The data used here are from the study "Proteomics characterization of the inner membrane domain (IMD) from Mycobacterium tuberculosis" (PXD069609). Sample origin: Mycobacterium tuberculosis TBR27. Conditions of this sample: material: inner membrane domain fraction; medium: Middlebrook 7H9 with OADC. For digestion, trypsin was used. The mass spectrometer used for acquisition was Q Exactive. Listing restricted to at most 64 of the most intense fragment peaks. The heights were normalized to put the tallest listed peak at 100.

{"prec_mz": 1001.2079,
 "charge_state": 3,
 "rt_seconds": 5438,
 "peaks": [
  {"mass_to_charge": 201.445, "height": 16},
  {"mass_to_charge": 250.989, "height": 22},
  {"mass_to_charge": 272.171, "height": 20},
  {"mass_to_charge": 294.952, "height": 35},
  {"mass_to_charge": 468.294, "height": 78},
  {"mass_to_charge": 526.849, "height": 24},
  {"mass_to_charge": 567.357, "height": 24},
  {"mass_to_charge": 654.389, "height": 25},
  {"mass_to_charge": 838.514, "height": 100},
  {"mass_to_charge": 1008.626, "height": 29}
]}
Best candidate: VMLRPEAELEGATPDGVLDGILASVPVPR, probability 0.60
Annotated peaks:
272.171  y2
468.294  y4
567.357  y5
654.389  y6
838.514  y8
1008.626  y10